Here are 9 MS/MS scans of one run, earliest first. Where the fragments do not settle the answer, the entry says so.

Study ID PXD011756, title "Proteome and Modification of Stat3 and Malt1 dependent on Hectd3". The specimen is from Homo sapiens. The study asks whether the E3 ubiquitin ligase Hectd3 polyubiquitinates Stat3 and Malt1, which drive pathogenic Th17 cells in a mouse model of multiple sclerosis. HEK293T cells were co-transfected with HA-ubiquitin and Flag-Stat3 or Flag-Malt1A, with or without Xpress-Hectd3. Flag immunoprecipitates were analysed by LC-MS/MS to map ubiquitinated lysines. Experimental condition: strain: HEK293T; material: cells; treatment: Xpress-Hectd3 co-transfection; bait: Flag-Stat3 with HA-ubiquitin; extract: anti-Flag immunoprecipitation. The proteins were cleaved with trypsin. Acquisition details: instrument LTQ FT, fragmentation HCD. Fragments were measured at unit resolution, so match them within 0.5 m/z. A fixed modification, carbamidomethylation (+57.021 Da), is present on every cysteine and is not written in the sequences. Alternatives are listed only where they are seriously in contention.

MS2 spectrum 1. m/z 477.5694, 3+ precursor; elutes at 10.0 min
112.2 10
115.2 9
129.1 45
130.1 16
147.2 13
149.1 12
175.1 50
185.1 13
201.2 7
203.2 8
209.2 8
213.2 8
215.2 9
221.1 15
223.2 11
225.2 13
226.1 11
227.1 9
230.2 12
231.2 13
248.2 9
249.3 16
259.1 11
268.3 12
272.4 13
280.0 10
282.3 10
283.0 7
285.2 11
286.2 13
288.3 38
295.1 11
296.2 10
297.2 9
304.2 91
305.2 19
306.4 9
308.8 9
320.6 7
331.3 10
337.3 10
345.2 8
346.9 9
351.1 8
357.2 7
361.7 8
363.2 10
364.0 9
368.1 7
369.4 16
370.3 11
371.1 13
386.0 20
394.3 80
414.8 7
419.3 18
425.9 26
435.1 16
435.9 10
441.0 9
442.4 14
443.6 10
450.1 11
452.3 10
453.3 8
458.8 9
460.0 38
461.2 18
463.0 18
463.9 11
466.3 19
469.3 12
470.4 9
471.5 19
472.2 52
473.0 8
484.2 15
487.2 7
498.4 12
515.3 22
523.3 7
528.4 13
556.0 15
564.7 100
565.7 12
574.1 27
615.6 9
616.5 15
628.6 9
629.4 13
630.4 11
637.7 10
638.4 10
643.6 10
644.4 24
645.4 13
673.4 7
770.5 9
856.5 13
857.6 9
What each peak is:
564.7,b9(2+)
304.2,y2
394.3,y6(2+)
175.1,y1
288.3,y4(2+)
574.1,y9(2+)
644.4,b5
515.3,b4
419.3,y3
856.5,b7
286.2,y2-H2O or b7(3+)
285.2,b2
857.6,b7 M+1
458.8,y7(2+)
673.4,y5-NH3
523.3,y8(2+)
Potential peptides:
1) KRTEEPDRDER (confidence 99%)
Molecular formula: C56H95N21O23 | Protein's organism: Homo sapiens

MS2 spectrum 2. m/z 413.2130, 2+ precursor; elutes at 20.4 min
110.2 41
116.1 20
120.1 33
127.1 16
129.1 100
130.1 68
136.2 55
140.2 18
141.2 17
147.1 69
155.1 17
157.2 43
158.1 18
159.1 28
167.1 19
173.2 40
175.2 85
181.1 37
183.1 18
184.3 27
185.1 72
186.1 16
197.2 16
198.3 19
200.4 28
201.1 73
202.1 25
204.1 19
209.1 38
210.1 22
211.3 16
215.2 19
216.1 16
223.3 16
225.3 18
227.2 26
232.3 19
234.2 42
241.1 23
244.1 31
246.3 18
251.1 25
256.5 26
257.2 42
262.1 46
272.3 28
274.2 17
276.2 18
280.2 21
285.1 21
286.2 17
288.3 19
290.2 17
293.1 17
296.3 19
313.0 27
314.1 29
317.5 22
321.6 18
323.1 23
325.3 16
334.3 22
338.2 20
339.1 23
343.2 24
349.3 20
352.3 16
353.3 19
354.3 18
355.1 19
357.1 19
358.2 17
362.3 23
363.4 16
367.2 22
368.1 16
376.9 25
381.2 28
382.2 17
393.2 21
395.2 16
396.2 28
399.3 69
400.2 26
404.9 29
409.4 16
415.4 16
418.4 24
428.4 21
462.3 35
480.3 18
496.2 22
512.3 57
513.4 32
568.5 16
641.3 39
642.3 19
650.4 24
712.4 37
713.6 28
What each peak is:
129.1,y1-H2O
185.1,b2
147.1,y1
512.3,y4
157.2,a2
110.2,H immonium
641.3,y5
314.1,b3
381.2,y3-NH3
642.3,y5 M+1
296.3,b3-H2O
Potential peptides:
1) AIENHNK (confidence 65%)
2) something unlisted (confidence 35%)

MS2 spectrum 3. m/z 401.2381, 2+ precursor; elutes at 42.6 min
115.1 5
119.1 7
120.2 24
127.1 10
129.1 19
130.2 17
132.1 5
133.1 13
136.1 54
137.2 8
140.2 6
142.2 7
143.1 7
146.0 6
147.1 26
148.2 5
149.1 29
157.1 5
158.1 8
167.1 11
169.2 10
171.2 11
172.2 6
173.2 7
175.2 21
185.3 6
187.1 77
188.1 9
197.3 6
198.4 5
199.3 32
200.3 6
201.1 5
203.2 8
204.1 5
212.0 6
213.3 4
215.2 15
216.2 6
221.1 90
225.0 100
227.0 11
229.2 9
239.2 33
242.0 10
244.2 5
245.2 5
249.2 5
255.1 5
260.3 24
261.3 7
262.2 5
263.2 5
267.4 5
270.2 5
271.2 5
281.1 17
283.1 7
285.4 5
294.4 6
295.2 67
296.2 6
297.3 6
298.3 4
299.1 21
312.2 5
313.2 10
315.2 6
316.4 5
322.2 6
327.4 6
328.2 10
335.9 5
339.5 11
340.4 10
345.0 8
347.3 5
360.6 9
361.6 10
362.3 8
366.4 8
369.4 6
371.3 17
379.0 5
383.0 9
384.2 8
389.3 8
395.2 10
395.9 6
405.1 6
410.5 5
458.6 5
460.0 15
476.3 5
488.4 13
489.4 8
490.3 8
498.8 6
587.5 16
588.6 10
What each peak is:
199.3,a2
147.1,y1
260.3,y2
129.1,y1-H2O
227.0,b2
328.2,b3
Potential peptides:
1) EPTLTLK (confidence 45%)
2) DVVVELK (confidence 20%)
3) something unlisted (confidence 35%)
More than one peptide fits the precursor and some of the fragments.

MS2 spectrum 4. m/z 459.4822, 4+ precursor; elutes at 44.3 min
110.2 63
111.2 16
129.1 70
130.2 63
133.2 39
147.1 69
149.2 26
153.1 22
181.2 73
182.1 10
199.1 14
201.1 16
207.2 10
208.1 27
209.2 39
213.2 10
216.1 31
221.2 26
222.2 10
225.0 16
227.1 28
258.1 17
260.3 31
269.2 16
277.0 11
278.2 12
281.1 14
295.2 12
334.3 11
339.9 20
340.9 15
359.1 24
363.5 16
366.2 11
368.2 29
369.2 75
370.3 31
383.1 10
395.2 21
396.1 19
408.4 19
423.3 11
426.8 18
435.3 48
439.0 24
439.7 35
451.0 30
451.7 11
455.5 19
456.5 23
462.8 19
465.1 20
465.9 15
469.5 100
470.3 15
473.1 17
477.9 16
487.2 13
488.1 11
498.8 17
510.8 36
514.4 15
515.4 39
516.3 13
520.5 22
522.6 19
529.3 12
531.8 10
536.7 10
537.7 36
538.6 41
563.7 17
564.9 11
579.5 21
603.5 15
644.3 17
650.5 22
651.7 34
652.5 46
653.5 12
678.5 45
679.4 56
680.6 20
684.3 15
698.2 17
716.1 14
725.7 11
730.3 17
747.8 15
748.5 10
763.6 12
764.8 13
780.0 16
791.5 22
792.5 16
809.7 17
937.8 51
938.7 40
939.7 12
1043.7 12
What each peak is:
469.5,y8(2+)
129.1,y1-H2O
147.1,y1
110.2,H immonium
937.8,y8
435.3,y11(3+)
537.7,y9(2+) or y13(3+)
260.3,y2
368.2,b3-H2O
208.1,b2-H2O
603.5,y10(2+)
725.7,y12(2+) or y6
Potential peptides:
1) QPCM(+15.99)PMHPDRPLVIK (confidence 85%)
2) QPCMPM(+15.99)HPDRPLVIK (confidence 10%)
The fragments leave the site open.
Molecular formula: C79H131N23O21S3 | Protein's organism: Homo sapiens

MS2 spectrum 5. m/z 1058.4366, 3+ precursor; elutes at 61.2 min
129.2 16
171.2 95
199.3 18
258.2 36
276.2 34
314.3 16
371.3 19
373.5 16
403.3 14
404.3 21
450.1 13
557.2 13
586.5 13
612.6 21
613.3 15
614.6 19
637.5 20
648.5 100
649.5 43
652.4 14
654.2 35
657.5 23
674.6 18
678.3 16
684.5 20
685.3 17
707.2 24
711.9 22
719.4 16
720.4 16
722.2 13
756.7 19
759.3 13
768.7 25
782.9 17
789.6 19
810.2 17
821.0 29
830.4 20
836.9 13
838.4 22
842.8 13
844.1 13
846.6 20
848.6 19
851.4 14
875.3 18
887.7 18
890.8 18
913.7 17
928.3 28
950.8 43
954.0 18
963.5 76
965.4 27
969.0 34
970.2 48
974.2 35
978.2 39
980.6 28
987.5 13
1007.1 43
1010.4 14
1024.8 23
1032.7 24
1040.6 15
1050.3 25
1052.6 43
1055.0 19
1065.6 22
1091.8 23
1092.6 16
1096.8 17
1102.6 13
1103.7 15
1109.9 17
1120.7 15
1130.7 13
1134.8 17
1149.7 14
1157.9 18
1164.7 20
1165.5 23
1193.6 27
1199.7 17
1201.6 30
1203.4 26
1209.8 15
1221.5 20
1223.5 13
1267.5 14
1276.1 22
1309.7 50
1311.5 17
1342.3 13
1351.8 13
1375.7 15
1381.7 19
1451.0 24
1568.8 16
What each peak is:
648.5,y5
963.5,y8
1052.6,prec-H2O(3+)
649.5,y5 M+1
258.2,y2-H2O
276.2,y2
1032.7,b17-H2O(2+)
1065.6,b8
404.3,y3
1164.7,b9
1221.5,y10 or b10
830.4,y7-H2O
848.6,b14(2+) or y7
1055.0,y18(2+)
129.2,y1-H2O
1092.6,y9
719.4,y6
Potential peptides:
1) QREM(+15.99)LM(+15.99)EDVGSEEEQEEEDEAPFQEK (confidence 99%)
Molecular formula: C128H197N33O57S2 | Protein's organism: Homo sapiens

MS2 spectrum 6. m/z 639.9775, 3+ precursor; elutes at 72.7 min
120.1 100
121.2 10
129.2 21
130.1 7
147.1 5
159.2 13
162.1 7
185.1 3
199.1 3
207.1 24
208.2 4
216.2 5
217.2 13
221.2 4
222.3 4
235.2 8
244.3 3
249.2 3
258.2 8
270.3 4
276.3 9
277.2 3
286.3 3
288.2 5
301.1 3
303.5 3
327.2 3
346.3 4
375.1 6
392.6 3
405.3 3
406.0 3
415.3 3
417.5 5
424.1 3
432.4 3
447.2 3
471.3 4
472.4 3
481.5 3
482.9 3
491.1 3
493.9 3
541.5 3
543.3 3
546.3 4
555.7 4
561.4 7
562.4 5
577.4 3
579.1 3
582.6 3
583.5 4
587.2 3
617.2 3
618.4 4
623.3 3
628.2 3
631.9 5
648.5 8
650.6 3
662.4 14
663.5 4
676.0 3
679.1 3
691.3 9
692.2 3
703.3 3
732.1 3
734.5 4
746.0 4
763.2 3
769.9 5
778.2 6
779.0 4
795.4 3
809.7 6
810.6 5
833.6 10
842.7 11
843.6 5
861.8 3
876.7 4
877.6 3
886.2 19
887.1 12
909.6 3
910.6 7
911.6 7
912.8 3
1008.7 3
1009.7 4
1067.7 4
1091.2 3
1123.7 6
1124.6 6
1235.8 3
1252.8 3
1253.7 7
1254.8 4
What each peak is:
120.1,F immonium
207.1,a2
129.2,y1-H2O
886.2,y16(2+)
662.4,y5
217.2,b2-H2O
159.2,W immonium
842.7,y15(2+)
833.6,y15-H2O(2+)
691.3,y12(2+)
276.3,y2
235.2,b2
258.2,y2-H2O
910.6,y7
561.4,y4
1123.7,y10
1124.6,y10 M+1
1009.7,y8
734.5,y13(2+)
346.3,b3-H2O
663.5,y5 M+1
1008.7,b10
909.6,b9
795.4,b7
Potential peptides:
1) FSESSKEGGVTFTWVEK (confidence 99%)
Molecular formula: C87H128N20O29 | Protein's organism: Homo sapiens

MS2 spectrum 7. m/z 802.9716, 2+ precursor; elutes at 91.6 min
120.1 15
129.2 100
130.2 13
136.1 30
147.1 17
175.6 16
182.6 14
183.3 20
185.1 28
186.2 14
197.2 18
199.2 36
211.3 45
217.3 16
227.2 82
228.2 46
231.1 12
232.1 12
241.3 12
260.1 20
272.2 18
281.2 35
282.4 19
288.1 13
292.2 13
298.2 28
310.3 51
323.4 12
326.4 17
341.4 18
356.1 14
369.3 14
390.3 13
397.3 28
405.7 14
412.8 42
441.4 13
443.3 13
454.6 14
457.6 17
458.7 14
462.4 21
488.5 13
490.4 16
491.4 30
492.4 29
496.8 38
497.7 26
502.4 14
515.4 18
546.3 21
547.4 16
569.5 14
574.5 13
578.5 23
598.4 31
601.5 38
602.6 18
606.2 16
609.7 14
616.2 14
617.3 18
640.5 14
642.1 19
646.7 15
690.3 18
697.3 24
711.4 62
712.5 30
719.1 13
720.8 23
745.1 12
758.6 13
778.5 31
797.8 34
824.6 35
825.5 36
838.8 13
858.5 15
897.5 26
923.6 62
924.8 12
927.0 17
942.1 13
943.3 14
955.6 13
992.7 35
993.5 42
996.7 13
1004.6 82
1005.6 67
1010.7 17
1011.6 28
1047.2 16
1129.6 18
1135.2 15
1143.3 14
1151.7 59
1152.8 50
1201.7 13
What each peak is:
129.2,y1-H2O
1004.6,y8
227.2,b2
1005.6,y8 M+1
923.6,b8-NH3
1151.7,y9
1152.8,y9 M+1
601.5,b5
199.2,a2
778.5,y6
136.1,Y immonium
260.1,y2
602.6,b5 M+1
326.4,b3
147.1,y1
120.1,F immonium
640.5,y10(2+)
454.6,b4 or y7(2+)
924.8,b8-NH3 M+1
Potential peptides:
1) LLVKFPELNYQLK (confidence 98%)
Molecular formula: C78H125N17O19 | Protein's organism: Homo sapiens

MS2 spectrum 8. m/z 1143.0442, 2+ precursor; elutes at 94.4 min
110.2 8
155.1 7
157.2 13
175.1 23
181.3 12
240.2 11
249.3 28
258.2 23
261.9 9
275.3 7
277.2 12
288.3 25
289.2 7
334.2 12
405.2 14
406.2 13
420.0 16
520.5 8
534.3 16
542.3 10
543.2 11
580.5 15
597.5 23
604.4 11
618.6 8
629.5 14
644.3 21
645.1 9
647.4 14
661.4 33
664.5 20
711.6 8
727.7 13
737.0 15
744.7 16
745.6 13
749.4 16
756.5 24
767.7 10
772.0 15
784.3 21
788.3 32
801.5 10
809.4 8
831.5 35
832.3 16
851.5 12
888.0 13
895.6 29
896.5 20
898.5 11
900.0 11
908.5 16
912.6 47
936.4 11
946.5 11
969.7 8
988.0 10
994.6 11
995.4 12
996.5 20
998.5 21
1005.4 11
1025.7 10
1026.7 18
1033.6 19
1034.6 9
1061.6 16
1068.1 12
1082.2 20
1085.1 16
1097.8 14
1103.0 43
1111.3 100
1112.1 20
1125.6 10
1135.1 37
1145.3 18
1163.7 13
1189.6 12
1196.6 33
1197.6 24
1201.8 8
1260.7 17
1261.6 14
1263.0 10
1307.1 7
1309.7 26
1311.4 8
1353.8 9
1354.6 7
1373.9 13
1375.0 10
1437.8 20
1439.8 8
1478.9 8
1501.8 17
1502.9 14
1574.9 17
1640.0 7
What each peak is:
912.6,b7
661.4,y5
895.6,y7 or b7-NH3
249.3,a2
288.3,y2
756.5,a6
175.1,y1
644.3,y5-NH3
784.3,b6
1260.7,y10
1501.8,y12
534.3,b4
1061.6,y17(2+)
1097.8,y9
1502.9,y12 M+1
629.5,b5-H2O or b10-H2O(2+)
647.4,b5
1261.6,y10 M+1
157.2,y1-H2O
1373.9,y11
277.2,b2
1025.7,b8
1375.0,y11 M+1
645.1,y5-NH3 M+1
110.2,H immonium
Potential peptides:
1) YLEQLHQLYSDSFPM(+15.99)ELR (confidence 99%)
Molecular formula: C103H153N25O32S | Protein's organism: Homo sapiens

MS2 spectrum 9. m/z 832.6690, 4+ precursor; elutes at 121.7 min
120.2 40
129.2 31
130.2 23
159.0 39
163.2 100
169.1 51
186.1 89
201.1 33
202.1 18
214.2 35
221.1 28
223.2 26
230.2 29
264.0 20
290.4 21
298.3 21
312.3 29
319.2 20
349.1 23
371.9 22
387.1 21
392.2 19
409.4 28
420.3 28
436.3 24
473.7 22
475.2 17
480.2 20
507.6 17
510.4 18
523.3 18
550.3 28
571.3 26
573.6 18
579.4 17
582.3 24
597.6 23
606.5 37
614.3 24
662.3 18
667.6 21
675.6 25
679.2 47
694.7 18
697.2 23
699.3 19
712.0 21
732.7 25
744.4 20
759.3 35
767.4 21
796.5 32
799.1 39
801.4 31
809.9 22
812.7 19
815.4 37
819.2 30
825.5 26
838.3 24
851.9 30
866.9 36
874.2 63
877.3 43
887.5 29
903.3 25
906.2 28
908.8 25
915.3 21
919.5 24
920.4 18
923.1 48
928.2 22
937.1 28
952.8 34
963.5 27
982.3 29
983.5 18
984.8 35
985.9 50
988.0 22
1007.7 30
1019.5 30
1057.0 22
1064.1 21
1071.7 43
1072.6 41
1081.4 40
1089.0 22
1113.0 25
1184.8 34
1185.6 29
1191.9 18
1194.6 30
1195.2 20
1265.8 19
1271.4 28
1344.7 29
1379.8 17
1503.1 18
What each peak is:
186.1,a2
923.1,b16(2+)
1071.7,y9
120.2,F immonium
159.0,W immonium
984.8,y8
214.2,b2
1184.8,y10
129.2,y1-H2O
1185.6,y10 M+1
436.3,y4
1057.0,y18(2+)
1265.8,b22(2+) or y11-H2O
523.3,y5
1503.1,b13
475.2,b4 or b8(2+)
Potential peptides:
1) NVNFFTKPPIGTWDQVAEVLSWQFSSTTK (confidence 99%)
Molecular formula: C155H227N37O45 | Protein's organism: Homo sapiens